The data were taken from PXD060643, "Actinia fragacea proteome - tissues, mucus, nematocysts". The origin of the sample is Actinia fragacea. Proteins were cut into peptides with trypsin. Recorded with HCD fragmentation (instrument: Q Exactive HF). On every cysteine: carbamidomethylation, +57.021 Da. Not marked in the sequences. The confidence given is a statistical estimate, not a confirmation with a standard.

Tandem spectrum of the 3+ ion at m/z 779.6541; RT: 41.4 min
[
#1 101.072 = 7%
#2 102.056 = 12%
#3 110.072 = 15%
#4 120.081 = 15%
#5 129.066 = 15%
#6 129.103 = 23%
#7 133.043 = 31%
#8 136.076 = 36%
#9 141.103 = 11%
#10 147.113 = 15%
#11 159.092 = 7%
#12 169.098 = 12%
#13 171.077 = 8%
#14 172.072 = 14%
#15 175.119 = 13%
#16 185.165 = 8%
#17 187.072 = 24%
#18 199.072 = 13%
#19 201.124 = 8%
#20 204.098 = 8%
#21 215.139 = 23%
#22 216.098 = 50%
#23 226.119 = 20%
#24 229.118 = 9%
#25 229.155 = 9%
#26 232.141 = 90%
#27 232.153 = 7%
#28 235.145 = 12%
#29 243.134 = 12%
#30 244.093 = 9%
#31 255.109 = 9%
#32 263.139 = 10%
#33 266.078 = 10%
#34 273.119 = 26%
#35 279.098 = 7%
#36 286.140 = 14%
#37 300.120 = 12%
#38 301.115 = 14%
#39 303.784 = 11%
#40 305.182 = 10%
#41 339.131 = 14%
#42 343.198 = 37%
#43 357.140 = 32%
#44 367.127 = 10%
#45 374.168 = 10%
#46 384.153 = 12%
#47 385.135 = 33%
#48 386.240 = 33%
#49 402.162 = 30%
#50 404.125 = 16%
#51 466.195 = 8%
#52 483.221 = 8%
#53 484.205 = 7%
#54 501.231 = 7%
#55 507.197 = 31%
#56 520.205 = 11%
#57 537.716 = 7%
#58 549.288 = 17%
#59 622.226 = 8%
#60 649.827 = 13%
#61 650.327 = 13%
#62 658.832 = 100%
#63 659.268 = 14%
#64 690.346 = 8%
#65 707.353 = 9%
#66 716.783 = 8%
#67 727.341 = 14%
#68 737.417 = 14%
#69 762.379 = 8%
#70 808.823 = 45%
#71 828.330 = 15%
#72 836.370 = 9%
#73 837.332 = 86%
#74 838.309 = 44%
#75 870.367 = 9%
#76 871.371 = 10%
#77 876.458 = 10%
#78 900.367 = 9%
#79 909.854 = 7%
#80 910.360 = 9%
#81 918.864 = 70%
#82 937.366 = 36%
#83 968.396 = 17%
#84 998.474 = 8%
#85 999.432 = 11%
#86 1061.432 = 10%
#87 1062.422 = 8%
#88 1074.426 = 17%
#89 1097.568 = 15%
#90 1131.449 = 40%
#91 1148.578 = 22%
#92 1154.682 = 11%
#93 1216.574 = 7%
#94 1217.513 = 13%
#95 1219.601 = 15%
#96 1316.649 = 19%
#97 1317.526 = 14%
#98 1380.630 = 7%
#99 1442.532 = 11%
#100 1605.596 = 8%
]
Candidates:
1. TNGEVYGPSDWGHVSEDCN[Deamidated]GR	confident
Modifications: deamidation on N19; Monoisotopic mass: 2335.9400 Da; Intensity explained: 55%; Bonds covered: 15 of 20; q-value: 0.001; Source protein: Carbonic anhydrase (LOC116306277, A0A6P8IXM9); Residues whose order the peaks leave open: T1-N2, P8-S9, V14-E16, C18-N19
Fragment matches: {"102.06": "imm E", "110.07": "imm H", "133.04": "imm C(cam)", "136.08": "imm Y", "159.09": "imm W", "172.07": "internal NG", "175.12": "y1", "187.07": "internal GE", "199.07": "b2-17", "201.12": "internal EV-28", "216.10": "b2", "229.12": "internal EV", "232.14": "y2", "235.15": "internal VY-28", "255.11": "b3-18", "263.14": "internal VY", "273.12": "b3", "286.14": "internal GEV", "300.12": "internal PSD", "301.12": "internal NGE", "357.14": "internal GPSD", "374.17": "a4", "384.15": "b4-18", "385.14": "b4-17", "402.16": "b4", "483.22": "b5-18", "484.21": "b5-17", "501.23": "b5", "507.20": "y4", "537.72": "y9^2+", "622.23": "y5", "659.27": "y11^2+", "716.78": "y12^2+", "808.82": "y14^2+", "828.33": "y15-18^2+", "837.33": "y15^2+", "909.85": "y16-18^2+", "910.36": "y16-17^2+", "918.86": "y16^2+", "937.37": "y8", "968.40": "y17^2+", "1061.43": "y19^2+", "1074.43": "y9", "1131.45": "y10", "1317.53": "y11"}